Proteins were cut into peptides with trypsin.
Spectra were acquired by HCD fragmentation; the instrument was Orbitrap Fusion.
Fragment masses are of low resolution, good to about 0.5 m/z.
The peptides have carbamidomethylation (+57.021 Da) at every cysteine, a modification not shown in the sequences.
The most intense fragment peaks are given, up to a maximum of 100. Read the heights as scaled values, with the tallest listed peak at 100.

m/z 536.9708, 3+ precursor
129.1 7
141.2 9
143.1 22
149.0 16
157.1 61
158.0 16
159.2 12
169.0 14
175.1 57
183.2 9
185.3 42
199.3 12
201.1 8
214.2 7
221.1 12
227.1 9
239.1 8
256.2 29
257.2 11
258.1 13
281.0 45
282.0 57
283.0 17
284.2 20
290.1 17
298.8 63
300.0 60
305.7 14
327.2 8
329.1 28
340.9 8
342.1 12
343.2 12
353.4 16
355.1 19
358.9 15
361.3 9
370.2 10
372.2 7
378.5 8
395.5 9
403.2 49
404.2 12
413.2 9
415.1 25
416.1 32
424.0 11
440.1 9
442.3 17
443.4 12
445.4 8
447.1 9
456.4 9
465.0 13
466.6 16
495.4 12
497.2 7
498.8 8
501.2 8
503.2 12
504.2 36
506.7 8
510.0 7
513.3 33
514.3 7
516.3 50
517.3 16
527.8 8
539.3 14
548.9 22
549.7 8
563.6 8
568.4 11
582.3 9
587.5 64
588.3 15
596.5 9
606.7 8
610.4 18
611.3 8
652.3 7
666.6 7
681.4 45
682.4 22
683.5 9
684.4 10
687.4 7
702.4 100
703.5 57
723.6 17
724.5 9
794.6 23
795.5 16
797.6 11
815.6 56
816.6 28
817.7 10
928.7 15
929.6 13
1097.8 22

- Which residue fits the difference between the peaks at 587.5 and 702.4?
  A gap of 114.9 fits aspartate (D), residue mass 115.0.

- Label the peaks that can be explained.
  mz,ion
175.1,y1
290.1,y2
403.2,y3
516.3,y4
587.5,y5
702.4,y6
815.6,y7
928.7,y8
465.0,y8++
548.9,y10++
606.7,y11++
185.3,b2
256.2,b3
327.2,b4
513.3,b6
610.4,b7
681.4,b8
794.6,b9
684.4,y6-H2O
495.4,b6-H2O
157.1,a2 or y1-H2O
404.2,y3 isotope
514.3,b6 isotope
517.3,y4 isotope
588.3,y5 isotope
611.3,b7 isotope
682.4,b8 isotope
703.5,y6 isotope
816.6,y7 isotope

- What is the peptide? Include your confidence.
  ALAAADPALLDALLDR
Certainty: 99%
Next best: none close

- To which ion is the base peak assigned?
  The peak at m/z 702.4 comes from y6, that is, the last 6 residues (DALLDR), charge 1+.

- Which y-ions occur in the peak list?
  y1, y2, y3, y4, y5, y6, y7, y8, y10 and y11.

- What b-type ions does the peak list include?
  b2, b3, b4, b6, b7, b8 and b9.